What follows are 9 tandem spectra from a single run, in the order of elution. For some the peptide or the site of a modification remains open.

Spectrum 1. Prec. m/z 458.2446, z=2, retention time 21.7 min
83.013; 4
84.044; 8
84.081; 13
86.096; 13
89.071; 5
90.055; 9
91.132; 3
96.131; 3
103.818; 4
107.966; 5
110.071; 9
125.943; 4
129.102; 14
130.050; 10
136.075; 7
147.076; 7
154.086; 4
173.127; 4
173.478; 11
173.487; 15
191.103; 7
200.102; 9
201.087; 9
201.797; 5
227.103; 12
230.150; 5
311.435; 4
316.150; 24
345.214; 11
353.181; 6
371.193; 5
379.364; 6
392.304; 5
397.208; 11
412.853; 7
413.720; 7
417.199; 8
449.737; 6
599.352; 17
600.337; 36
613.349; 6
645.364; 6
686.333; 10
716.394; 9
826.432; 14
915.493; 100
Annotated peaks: 90.06: y1 | 316.15: y3 | 417.20: y4 | 686.33: y7 | 230.15: b2 | 600.34: b6 | 826.43: b8 | 413.72: b8^2 | 201.09: y2-H2O | 371.19: int. TPAT | 84.04: immonium E-H2O | 84.08: immonium K-NH3
Rank 1: KTPATTPEA (80%)

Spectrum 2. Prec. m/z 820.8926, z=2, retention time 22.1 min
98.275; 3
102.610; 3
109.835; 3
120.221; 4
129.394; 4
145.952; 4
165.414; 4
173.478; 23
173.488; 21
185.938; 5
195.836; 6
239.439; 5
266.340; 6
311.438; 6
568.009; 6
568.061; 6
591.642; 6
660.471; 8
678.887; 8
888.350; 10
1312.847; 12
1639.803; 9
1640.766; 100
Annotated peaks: no assignments
Rank 1: no peptide assigned

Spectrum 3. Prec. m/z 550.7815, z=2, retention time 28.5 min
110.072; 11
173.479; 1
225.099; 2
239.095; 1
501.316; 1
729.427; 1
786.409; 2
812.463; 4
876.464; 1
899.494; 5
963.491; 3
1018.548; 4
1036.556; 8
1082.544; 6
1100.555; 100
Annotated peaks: 501.32: y4 | 729.43: y6 | 876.46: y7 | 963.49: y8 | 225.10: b2 | 812.46: y7-CH4SO | 899.49: y8-CH4SO | 1100.56: precursor | 110.07: immonium H
Rank 1: HSM[+15.9949]EVVNRL (90%)
Elemental formula: C45H77N15O15S; Share of listed intensity explained: 86%; Bonds covered: 4 of 8

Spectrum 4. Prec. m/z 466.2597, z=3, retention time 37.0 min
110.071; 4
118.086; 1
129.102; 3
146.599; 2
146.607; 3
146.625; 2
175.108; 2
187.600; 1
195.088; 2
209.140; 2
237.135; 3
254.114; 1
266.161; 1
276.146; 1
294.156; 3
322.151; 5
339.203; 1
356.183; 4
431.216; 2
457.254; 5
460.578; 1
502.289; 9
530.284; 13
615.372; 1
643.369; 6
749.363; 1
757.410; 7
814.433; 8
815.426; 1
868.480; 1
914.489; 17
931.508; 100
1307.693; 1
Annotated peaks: no assignments
Rank 1: no confident match
Some peaks fit a peptide that may have been co-isolated: HVHGVLNGV, 2+, precursor 466.26. Ions: 118.09: y1 | 175.11: y2 | 237.14: b2 | 431.22: b4 | 530.28: b5 | 643.37: b6 | 757.41: b7 | 814.43: b8

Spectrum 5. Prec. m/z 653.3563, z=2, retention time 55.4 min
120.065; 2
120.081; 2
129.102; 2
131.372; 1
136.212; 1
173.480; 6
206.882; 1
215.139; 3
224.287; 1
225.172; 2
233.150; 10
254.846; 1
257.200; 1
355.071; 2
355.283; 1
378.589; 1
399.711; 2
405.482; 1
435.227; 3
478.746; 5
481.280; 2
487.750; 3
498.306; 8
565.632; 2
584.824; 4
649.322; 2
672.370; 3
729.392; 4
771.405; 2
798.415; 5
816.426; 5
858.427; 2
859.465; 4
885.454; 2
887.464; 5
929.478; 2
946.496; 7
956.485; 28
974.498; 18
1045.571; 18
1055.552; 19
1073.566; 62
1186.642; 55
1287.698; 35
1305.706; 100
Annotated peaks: 120.07: y1 | 233.15: y2 | 498.31: b4 | 672.37: b6 | 729.39: b7 | 816.43: b8 | 887.46: b9 | 974.50: b10 | 487.75: b10^2 | 1073.57: b11 | 1186.64: b12 | 215.14: y2-H2O | 481.28: b4-NH3 | 798.42: b8-H2O | 399.71: b8-H2O^2 | 435.23: b9-H2O^2 | 956.49: b10-H2O | 478.75: b10-H2O^2 | 1055.55: b11-H2O | 584.82: b12-H2O^2 | 355.28: a3 | 859.47: a9 | 946.50: a10 | 1045.57: a11 | 1305.71: precursor
Rank 1: RLIDSSGSASVLT (99%)
Elemental formula: C54H96N16O21; Share of listed intensity explained: 84%; Bonds covered: 8 of 12

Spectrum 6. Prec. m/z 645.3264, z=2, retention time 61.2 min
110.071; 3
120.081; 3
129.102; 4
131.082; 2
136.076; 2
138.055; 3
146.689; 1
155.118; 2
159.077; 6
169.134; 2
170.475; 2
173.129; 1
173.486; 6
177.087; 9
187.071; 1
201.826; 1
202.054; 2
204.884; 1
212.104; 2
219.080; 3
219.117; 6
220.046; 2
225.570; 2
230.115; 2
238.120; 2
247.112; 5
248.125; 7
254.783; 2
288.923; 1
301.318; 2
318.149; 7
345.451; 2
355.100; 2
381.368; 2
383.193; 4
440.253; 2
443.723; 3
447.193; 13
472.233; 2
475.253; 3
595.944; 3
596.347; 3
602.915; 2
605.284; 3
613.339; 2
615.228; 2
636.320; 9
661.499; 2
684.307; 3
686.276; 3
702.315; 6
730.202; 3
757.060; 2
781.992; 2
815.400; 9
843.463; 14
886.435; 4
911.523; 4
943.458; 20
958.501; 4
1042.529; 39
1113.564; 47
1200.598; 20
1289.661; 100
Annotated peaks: 177.09: y2 | 248.13: y3 | 475.25: y6 | 843.46: y10 | 247.11: b2 | 318.15: b3 | 447.19: b4 | 702.32: b7 | 815.40: b8 | 886.44: b9 | 943.46: b10 | 1042.53: b11 | 1113.56: b12 | 1200.60: b13 | 159.08: y2-H2O | 230.12: y3-H2O | 383.19: b4-CH4SO | 684.31: b7-H2O | 219.12: a2 | 636.32: precursor-H2O^2 | 440.25: int. PGTIA
Rank 1: M[+15.9949]VAEPGTIAGVASA (99%)
Elemental formula: C54H92N14O20S; Share of listed intensity explained: 54%; Bonds covered: 10 of 13

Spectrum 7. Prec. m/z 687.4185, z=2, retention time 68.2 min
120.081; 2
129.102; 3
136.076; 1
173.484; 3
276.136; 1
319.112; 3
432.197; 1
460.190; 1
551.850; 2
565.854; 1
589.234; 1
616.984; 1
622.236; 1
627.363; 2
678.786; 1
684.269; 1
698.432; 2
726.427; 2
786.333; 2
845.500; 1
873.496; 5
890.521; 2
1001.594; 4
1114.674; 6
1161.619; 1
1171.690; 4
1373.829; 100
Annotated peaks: 627.36: b5 | 726.43: b6 | 873.50: b7 | 1001.59: b8 | 1114.67: b9 | 1171.69: b10 | 698.43: a6 | 845.50: a7 | 1373.83: precursor | 120.08: immonium F
Rank 1: RLQTQVFKLGLA (95%)
Elemental formula: C63H108N18O16; Share of listed intensity explained: 82%; Bonds covered: 6 of 11

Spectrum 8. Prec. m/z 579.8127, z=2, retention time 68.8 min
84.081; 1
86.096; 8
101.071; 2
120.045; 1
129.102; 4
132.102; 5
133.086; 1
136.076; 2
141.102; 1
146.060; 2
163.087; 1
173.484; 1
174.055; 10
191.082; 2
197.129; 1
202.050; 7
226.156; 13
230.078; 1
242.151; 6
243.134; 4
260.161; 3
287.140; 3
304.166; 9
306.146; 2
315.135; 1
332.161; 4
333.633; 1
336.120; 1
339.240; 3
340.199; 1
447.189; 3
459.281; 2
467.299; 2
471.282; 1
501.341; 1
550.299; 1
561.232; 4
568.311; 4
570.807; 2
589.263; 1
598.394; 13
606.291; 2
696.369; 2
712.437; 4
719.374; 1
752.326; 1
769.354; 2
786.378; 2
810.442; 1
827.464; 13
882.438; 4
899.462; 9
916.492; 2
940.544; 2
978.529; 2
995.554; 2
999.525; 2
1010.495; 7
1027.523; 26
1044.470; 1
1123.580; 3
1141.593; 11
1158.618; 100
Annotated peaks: no assignments
Rank 1: not identified

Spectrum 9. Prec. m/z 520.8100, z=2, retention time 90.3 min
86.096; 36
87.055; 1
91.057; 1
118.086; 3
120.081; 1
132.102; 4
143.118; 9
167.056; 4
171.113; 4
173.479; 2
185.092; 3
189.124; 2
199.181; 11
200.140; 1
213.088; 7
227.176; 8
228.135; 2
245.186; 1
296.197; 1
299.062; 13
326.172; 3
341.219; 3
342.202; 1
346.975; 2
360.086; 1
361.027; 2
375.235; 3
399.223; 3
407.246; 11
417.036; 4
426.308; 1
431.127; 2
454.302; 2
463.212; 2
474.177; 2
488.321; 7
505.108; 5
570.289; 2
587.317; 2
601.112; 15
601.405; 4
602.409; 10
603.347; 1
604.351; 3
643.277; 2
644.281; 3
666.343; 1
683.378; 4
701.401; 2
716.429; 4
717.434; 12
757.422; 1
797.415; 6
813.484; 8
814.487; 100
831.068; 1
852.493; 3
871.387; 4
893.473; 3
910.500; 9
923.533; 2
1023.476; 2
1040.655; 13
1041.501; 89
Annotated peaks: 118.09: y1 | 189.12: y2 | 587.32: y7 | 757.42: y9 | 171.11: b2 | 341.22: b4 | 454.30: b5 | 852.49: b10 | 923.53: b11 | 570.29: y7-NH3 | 683.38: y8-NH3 | 143.12: a2 | 426.31: a5 | 86.10: immonium L/I | 87.06: immonium N
Rank 1: GLLGIGAGNVAV (85%)
Elemental formula: C46H81N13O14; Share of listed intensity explained: 16%; Bonds covered: 6 of 11
Looks chimeric with: LLPDIISRL, 2+, precursor 520.33. Ions: 132.10: y1 | 227.18: b2 | 375.24: y3 | 488.32: y4 | 601.41: y5 | 716.43: y6 | 813.48: y7

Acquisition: Biological source: Homo sapiens. The sample: run type: fraction series; strain: SK-N-MC expressing HLA-A*02:01; material: cells; health: Ewing sarcoma; treatment: untreated; extract: HLA class I peptides (bb7.2 immunoprecipitation); fraction: 7. No enzymatic digestion preceded the measurement of these peptides. Acquisition was done on Orbitrap Fusion.